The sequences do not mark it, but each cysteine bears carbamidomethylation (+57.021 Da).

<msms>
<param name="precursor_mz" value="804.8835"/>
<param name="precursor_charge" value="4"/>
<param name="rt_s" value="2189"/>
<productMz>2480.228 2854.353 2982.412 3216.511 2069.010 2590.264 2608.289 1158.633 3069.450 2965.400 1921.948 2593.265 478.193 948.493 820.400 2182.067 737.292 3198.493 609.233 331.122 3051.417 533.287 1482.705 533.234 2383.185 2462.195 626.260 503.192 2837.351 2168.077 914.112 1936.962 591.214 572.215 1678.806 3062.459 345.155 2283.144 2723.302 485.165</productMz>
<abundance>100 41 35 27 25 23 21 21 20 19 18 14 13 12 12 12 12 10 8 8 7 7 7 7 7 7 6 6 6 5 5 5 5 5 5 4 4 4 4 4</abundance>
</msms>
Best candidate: FSQDMQPTNVFGGKDGYGEPIKTADGGIMR 90%
Monoisotopic mass: 3215.5016 Da | Explained intensity: 81% | Bond coverage: 14 of 29 | Protein match: TonB-dependent receptor (CCNA_00210, A0A0H3C4Q2) | Protein positions: 425-454 | Species: Caulobacter vibrioides
Peak annotations:
- 2480.228: y24
- 2854.353: y27
- 2982.412: y28
- 3216.511: p
- 2069.010: y20
- 2590.264: y25-H2O
- 2608.289: y25
- 1158.633: y11
- 3069.450: y29
- 2965.400: y28-NH3
- 1921.948: y19
- 478.193: b4
- 948.493: y9
- 820.400: y8
- 737.292: b6
- 609.233: b5
- 3051.417: y29-H2O
- 533.287: y5
- 1482.705: y28-H2O++
- 2383.185: y23
- 503.192: internal-QDMQ
- 2837.351: y27-NH3
- 2168.077: y21
- 345.155: b3-H2O

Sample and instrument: The sample under study is from Caulobacter vibrioides NA1000. The sample: strain: NA1000; material: whole cells. Digested with trypsin. Instrument: timsTOF Pro.